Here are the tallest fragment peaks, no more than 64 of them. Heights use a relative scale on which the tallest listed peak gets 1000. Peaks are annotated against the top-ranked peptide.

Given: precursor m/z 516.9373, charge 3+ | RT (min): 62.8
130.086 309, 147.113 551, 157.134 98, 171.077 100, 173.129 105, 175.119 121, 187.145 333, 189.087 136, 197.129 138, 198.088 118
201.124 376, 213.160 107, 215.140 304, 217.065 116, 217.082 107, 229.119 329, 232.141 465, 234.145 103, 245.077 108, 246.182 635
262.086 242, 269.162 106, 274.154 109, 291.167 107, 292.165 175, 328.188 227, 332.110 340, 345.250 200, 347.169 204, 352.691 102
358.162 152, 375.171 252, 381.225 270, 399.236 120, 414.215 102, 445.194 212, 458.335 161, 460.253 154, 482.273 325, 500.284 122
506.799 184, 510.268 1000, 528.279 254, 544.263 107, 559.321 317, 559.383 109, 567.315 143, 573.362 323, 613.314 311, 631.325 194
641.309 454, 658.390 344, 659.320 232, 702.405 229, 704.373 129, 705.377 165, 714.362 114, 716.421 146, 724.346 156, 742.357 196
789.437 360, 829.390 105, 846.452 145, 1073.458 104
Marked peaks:
ion	m/z
y1 +K	147.113
y2 +V	246.182
y3 +V	345.250
y3(2+)	173.129
y4 +L	458.335
y5 +D	573.362
y6 +E	702.405
y7 +S	789.437
b3 +EIR	399.236
b4 +E	528.279
b5 +M	659.320
y1-NH3	130.086
b3-H2O	381.225
b4-H2O	510.268
b5-H2O	641.309
b6-H2O	742.357
b7-H2O	829.390
b9-H2O	1073.458
a2	215.140
a4	500.284
a5	631.325
TS-H2O internal	171.077
TS internal	189.087
DL-CO internal	201.124
LV internal	213.160
SE internal	217.082
DL internal	229.119
ED internal	245.077
DLV internal	328.188
SED internal	332.110
EDL internal	358.162
SEDL internal	445.194
ID: EIREMTSEDLVVK (0.99)
Modifications: none
Chemical formula: C65H113N17O24S
Calculated mass: 1547.7865 Da
Mass error: +2.3 ppm
Backbone bonds with an ion: 10 of 12
Protein match: Large ribosomal subunit protein uL29 (rpmC, Q8RIG3)
Measured neutral mass: 1547.790 Da
Order not fixed by the main ion series: E1-R3

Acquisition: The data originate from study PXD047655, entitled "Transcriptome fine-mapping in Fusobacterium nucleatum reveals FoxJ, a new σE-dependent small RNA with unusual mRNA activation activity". This sample is of Fusobacterium nucleatum subsp. nucleatum ATCC 23726 origin. Conditions of this sample: strain: ATCC 23726; material: cells; genome: NZ_CP028109.1. The protease here was trypsin. Run on Orbitrap Fusion, fragmented with HCD.